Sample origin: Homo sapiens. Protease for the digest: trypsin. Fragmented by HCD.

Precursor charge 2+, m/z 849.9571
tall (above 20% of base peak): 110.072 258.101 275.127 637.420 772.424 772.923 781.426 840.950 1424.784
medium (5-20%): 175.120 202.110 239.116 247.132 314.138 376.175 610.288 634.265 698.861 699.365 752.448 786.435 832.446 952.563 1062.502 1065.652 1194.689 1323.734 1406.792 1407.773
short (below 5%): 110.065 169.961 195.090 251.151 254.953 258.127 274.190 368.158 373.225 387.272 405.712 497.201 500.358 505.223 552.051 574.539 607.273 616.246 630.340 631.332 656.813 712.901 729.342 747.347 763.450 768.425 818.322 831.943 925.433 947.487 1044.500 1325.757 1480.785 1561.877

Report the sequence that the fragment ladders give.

Precursor neutral mass is 1697.900 Da (m/z 849.9571, charge state 2+).

Take water plus a proton (19.018) as the start and read the y series from the C-terminus:
y1 175.120: +156.102 = R
y2 274.190: +99.070 = V
y3 387.272: +113.082 = L/I
y4 500.358: +113.086 = L/I
y5 637.420: +137.062 = H
y6 752.448: +115.028 = D
y8 952.563: +200.115 = a gap (could be L/I + S, or T + V, in either order)
y9 1065.652: +113.089 = L/I
y10 1194.689: +129.037 = E
y11 1323.734: +129.045 = E
y12 1424.784: +101.050 = T
Taking the last y ion from MH+ leaves 274.12 = perhaps H + H

We read the b series from the N-terminus, starting from a proton (1.007):
b2 275.127: +274.120 = perhaps H + H
b3 376.175: +101.048 = T
b4 505.223: +129.048 = E
b5 634.265: +129.042 = E
b6 747.347: +113.082 = L/I
b 1062.502: +315.155 = an unread stretch

Partial sequence: (274.120 Da)TEEL(200.115 Da)DHLLVR. Any L could be I.

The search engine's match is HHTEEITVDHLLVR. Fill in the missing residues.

HH weighs 274.118, for the gap of 274.120.
TV weighs 200.116, for the gap of 200.115.
Total: 1697.885 Da calculated, 1697.900 Da from the precursor.

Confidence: secure
Labelled peaks: y1 +R (175.120) | y2 +V (274.190) | y3 +L (387.272) | y4 +L (500.358) | y5 +H (637.420) | y6 +D (752.448) | y8 +TV (952.563) | y9 +I (1065.652) | y10 +E (1194.689) | y11 +E (1323.734) | y12 +T (1424.784) | y12 2+ (712.901) | y13 2+ +H (781.426) | b2 +HH (275.127) | b3 +T (376.175) | b4 +E (505.223) | b5 +E (634.265) | b6 +I (747.347) | b9 +TVD (1062.502) | b11 2+ +HL (656.813) | y12-H2O (1406.792) | y12-NH3 (1407.773) | y13-H2O 2+ (772.424) | y13-NH3 2+ (772.923) | b5-H2O (616.246) | b6-H2O (729.342) | a2 (247.132) | prec-H2O 2+ (840.950) | internal-HT (239.116) | internal-HL (251.151) | internal-HTE (368.158) | internal-HTEE (497.201) | imm H (110.072)